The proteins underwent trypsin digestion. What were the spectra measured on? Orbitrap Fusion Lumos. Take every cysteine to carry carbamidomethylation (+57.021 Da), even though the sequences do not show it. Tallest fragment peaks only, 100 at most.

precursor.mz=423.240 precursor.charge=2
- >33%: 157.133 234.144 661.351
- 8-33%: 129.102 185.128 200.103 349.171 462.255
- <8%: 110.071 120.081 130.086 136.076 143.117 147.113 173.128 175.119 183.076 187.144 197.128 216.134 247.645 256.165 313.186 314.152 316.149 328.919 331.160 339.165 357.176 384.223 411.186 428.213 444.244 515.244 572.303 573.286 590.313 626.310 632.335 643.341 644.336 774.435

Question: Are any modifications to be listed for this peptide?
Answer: Yes, it bears deamidation on N6.

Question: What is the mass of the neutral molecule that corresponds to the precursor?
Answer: From (m/z − 1.00728) × 2 we get 844.465 Da.

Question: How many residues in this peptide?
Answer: 8 residues long.

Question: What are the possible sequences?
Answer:
1. AIAQLN(+0.98)SK (0.99)

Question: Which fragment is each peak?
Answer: y1-H2O at 129.10, y1-NH3 at 130.09, y1 at 147.11, a2 at 157.13, b2 at 185.13, internal AQ at 200.10, y2-H2O at 216.13, y2 at 234.14, b3 at 256.17, internal IAQ at 313.19, internal LN(+0.98)S at 316.15, y3-H2O at 331.16, y3 at 349.17, internal QLN(+0.98) at 357.18, b4 at 384.22, internal AQLN(+0.98) at 428.21, y4-H2O at 444.24, y4 at 462.26, y5-H2O at 572.30, y5-NH3 at 573.29, y5 at 590.31, y6-H2O at 643.34, y6 at 661.35, y7 at 774.44

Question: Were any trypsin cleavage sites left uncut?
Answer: None were missed.

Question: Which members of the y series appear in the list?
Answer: y1, y2, y3, y4, y5, y6 and y7.

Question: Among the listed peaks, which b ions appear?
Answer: b2, b3 and b4.